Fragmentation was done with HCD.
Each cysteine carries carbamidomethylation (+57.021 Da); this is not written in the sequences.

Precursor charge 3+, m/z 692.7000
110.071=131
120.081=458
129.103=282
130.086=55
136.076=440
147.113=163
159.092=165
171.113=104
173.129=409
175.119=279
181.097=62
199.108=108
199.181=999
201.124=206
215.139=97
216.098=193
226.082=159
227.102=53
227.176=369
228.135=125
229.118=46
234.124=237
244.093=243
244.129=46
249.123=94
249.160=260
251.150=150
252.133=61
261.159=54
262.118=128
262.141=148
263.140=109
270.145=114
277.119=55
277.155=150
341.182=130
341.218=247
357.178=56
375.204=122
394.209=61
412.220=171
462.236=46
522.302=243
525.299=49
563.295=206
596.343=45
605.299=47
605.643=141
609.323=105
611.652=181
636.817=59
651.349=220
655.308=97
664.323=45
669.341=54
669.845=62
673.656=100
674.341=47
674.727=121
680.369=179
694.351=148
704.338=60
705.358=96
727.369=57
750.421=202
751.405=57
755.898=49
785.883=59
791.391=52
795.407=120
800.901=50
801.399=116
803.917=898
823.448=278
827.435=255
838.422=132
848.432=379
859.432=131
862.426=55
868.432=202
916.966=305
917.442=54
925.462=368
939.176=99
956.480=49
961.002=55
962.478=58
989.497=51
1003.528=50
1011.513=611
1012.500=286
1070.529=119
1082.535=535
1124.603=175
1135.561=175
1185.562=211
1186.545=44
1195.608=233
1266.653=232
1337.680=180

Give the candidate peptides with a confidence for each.
IINEPTAAAIAYGLDKKGCA [0.99]

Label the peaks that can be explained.
y5 = 563.30, y8 = 848.43, y9 = 1011.51, y10 = 1082.54, y11 = 1195.61, y12 = 1266.65, y13 = 1337.68, y13 2+ = 669.34, y16 2+ = 803.92, y17 2+ = 868.43, y18 2+ = 925.46, b2 = 227.18, b3 = 341.22, y16-NH3 2+ = 795.41, y17-H2O 2+ = 859.43, a2 = 199.18, int TAA = 244.13, int PTA-H2O = 252.13, int PTA = 270.15, int PTAA = 341.18, int INE = 357.18, int PTAAA = 412.22, int PTAAAI = 525.30, immonium Y = 136.08, y13 2+ 13C = 669.85

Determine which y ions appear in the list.
y5, y8, y9, y10, y11, y12, y13, y16, y17 and y18.